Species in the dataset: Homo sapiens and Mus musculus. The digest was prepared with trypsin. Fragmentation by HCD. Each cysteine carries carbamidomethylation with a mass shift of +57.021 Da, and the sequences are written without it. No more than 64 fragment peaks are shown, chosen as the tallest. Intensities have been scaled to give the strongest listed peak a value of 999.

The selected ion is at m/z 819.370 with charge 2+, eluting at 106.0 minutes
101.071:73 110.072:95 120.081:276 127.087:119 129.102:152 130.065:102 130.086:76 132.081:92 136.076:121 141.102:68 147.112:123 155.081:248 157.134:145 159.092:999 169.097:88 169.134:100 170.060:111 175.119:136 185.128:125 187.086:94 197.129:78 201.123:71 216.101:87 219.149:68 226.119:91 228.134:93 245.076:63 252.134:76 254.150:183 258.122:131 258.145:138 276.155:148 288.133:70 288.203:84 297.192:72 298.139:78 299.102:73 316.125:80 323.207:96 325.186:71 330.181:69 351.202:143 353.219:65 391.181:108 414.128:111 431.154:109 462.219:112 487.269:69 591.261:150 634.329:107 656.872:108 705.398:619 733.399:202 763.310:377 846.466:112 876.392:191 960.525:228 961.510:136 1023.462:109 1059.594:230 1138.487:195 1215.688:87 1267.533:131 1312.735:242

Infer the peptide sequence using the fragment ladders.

The precursor has m/z 819.370 and charge 2+, which gives a neutral mass of 1636.725 Da.

y ladder, starting at 19.018 for water plus a proton, read from the C-terminus:
y1 147.112: +128.094 = K
y2 276.155: +129.043 = E
y3 391.181: +115.026 = D
y4 462.219: +71.038 = A
y5 591.261: +129.042 = E
y7 763.310: +172.049 = a mass that would fit D + G
y8 876.392: +113.082 = L/I
y9 1023.462: +147.070 = F
y10 1138.487: +115.025 = D
y11 1267.533: +129.046 = E
Spacing between the final y ion and MH+: 370.20 = unidentified residues

The steps fix {370.20}EDFL{172.049}EADEK, where a mass stands for residues that they leave open. I and L are not distinguished.

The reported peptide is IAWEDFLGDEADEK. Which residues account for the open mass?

370.20 = IAW (calculated 370.200)
172.049 = GD (calculated 172.048)
Its calculated mass is 1636.726 Da, and the precursor gives 1636.725.

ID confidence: confident, 99%
Ions assigned:
ion	m/z
imm. W	159.092
y7	763.310
imm. F	120.081
y10	1138.487
y8	876.392
y1-H2O	129.102
y5	591.261
y2	276.155
a2	157.134
y2-H2O	258.145
y11	1267.533
b2	185.128
y1	147.112
y4	462.219
int(WED)	431.154
y9	1023.462
y3	391.181
y1-NH3	130.086